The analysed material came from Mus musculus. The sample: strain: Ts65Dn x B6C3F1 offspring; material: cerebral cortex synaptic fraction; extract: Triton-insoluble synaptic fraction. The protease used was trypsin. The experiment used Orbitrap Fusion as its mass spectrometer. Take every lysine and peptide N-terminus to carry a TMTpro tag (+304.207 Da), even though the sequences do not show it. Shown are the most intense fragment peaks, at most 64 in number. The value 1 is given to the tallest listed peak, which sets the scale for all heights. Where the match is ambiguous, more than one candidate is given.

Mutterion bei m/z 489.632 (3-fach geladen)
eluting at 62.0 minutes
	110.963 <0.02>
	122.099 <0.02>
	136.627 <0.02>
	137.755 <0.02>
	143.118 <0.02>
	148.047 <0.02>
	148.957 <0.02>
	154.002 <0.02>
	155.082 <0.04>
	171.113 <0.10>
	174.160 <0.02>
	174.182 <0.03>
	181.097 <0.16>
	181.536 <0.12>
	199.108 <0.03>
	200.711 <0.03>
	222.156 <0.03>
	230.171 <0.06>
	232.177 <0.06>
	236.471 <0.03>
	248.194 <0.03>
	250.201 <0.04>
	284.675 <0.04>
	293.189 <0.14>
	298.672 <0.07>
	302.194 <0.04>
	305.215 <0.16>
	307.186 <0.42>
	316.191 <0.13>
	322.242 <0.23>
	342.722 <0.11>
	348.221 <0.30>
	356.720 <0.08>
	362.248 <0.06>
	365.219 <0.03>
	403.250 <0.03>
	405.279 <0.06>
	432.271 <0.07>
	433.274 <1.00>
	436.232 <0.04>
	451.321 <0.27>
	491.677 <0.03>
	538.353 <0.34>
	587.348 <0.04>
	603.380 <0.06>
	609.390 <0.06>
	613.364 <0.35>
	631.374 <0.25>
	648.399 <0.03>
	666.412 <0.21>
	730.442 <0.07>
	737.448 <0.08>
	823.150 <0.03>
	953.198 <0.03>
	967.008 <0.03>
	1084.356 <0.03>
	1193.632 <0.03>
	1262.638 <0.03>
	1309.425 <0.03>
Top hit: QPTVAGASK (99%)
Modifications: only the fixed ones; Calculated monoisotopic mass: 1465.8750 Da; Explained intensity: 55%; Bonds covered: 7 of 8; Protein: Glutamate receptor ionotropic, NMDA 2B (Grin2b, Q01097); Residues: 1406-1414; Precursor neutral mass: 1465.874 Da; Stretches of unproven order: P2-T3
Fragment annotation: 451.321 -> y(1), 538.353 -> y(2), 609.390 -> y(3), 666.412 -> y(4), 737.448 -> y(5), 433.274 -> b(1), 631.374 -> b(3), 730.442 -> b(4), 648.399 -> y(4)-18, 613.364 -> b(3)-18, 405.279 -> a(1), 603.380 -> a(3), 143.118 -> internal-VA-28, 171.113 -> internal-VA, 181.097 -> internal-PT-18, 199.108 -> internal-PT, 305.215 -> tag ion